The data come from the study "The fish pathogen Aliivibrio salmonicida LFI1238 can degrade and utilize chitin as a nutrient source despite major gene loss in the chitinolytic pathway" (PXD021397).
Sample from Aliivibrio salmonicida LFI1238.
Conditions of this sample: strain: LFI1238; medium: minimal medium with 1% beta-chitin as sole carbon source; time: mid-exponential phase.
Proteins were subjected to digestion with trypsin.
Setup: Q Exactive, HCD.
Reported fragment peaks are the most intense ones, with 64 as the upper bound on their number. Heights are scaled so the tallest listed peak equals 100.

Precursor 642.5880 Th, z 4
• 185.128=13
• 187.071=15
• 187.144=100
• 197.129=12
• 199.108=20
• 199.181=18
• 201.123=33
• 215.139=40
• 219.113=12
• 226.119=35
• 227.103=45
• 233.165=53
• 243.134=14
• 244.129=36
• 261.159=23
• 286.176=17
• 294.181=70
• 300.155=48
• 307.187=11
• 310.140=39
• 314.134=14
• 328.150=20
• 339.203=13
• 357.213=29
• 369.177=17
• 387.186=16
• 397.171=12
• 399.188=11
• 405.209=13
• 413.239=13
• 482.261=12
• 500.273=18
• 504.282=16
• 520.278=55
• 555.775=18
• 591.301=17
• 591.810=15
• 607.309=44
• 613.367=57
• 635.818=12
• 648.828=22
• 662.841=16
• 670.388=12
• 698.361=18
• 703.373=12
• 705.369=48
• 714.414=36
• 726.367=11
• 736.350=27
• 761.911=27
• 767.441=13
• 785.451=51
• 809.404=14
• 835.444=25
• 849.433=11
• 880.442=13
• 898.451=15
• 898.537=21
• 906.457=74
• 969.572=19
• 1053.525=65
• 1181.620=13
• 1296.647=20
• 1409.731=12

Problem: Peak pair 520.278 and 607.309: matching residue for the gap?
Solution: The gap comes to 87.031. The residue that fits is serine (S), residue mass 87.032.

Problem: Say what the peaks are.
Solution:
294.181 → y2
520.278 → y4
607.309 → y5
736.350 → y6
849.433 → y7
906.457 → y8
1053.525 → y9
1181.620 → y10
1296.647 → y11
648.828 → y11^2+
1409.731 → y12
705.369 → y12^2+
761.911 → y13^2+
835.444 → y14^2+
300.155 → b3
413.239 → b4
500.273 → b5
726.367 → b7
898.451 → b9
405.209 → y3-H2O
482.261 → b5-H2O
809.404 → b8-H2O
880.442 → b9-H2O
187.071 → internal GE
199.108 → internal PE-CO
201.123 → internal LS
219.113 → internal AF
227.103 → internal PE
233.165 → internal FI-CO
243.134 → internal EL
244.129 → internal DK
261.159 → internal FI
310.140 → internal PET-H2O
314.134 → internal SPE
328.150 → internal PET
387.186 → internal GELS
399.188 → internal PETA
504.282 → internal LDKF

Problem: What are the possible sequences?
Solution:
1. LGELSPETAFILDKFGLESPEFK [0.99]
Probable second peptide in the scan: TIAAIEAGDKEAATAALAIATPLLDR (4+), giving b2 215.139, b3 286.176, b4 357.213, y5 613.367, y6 714.414, y7 785.451, y8 898.537, y9 969.572